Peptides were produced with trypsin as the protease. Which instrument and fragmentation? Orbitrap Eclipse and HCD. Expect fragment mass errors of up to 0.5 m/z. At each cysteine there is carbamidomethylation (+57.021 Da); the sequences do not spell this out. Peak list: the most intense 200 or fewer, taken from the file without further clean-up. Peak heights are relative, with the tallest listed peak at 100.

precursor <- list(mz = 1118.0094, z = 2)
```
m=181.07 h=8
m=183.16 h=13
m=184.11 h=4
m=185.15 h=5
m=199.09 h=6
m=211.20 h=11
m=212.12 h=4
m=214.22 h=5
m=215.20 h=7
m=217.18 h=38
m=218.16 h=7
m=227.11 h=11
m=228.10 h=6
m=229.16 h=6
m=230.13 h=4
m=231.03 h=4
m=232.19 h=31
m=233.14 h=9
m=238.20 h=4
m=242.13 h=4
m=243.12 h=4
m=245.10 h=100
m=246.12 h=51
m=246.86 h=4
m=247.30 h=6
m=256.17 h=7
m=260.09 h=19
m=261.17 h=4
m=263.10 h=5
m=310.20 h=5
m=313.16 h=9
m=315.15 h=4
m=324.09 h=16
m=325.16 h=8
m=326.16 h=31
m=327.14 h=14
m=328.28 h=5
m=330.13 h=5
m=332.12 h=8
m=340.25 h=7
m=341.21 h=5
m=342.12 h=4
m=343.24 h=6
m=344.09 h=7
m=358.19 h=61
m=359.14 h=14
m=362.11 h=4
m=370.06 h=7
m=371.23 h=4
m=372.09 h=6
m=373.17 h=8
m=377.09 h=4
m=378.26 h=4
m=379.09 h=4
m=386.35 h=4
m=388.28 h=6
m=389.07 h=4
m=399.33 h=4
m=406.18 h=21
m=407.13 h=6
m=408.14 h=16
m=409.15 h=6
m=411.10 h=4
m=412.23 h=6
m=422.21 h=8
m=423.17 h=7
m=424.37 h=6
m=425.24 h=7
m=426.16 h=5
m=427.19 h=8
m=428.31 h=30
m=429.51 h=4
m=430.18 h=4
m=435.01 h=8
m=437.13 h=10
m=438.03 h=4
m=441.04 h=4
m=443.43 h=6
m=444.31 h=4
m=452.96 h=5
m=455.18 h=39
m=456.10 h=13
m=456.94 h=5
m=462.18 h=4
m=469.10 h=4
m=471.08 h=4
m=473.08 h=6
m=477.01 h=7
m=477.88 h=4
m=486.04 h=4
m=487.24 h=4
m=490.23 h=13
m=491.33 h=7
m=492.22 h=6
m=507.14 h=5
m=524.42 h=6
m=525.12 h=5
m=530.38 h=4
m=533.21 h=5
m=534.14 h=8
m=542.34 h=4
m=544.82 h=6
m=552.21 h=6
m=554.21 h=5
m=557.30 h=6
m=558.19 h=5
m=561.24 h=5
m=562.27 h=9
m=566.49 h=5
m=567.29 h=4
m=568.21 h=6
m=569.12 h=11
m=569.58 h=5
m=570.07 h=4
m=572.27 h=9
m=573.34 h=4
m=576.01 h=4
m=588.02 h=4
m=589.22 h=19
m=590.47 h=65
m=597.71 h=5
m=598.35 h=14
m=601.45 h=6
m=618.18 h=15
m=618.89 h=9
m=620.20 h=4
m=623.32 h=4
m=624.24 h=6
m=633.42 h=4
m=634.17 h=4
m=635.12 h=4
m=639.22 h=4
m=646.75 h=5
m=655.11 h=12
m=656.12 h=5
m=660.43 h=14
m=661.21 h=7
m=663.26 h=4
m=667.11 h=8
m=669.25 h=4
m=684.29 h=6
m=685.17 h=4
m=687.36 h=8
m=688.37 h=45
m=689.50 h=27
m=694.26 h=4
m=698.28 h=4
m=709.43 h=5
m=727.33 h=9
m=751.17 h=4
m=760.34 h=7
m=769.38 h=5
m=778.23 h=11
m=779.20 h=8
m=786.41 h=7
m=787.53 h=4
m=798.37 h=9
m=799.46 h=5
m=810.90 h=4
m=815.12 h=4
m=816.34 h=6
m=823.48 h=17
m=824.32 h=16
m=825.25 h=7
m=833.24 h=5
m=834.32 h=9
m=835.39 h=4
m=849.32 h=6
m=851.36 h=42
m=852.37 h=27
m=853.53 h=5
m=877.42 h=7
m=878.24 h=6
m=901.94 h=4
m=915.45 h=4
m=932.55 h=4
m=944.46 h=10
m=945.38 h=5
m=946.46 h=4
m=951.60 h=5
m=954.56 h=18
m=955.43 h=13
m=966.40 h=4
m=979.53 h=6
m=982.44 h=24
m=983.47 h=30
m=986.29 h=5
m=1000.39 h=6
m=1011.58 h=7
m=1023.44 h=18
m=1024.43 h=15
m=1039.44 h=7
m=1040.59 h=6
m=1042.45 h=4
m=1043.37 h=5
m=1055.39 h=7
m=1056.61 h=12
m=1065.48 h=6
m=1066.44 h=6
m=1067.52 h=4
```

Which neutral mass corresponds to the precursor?
Result 2234.004 Da; calc: (m/z − 1.00728) × 2.

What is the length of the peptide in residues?
The peptide is 18 residues long.

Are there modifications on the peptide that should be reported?
No, none.

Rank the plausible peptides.
1. RGFEVVYMTEPIDEYCVQ [99%]

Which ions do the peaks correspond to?
m/z 406.18: y3
m/z 569.12: y4
m/z 698.28: y5
m/z 1023.44: y8
m/z 490.23: b4
m/z 589.22: b5
m/z 688.37: b6
m/z 851.36: b7
m/z 982.44: b8
m/z 572.27: b5-NH3
m/z 834.32: b7-NH3
m/z 1065.48: b9-H2O
m/z 462.18: a4
m/z 660.43: a6
m/z 823.48: a7
m/z 954.56: a8
m/z 407.13: y3 isotope
m/z 573.34: b5-NH3 isotope
m/z 835.39: b7-NH3 isotope
m/z 852.37: b7 isotope
m/z 1024.43: y8 isotope

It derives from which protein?
Heat shock protein HSP 90-beta (Hsp90ab1, P11499), residues 506 to 523.

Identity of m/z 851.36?
m/z 851.36 corresponds to b7, i.e. the first 7 residues (RGFEVVY), charge 1+.

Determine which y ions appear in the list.
y3, y4, y5 and y8.

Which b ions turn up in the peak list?
b4, b5, b6, b7 and b8.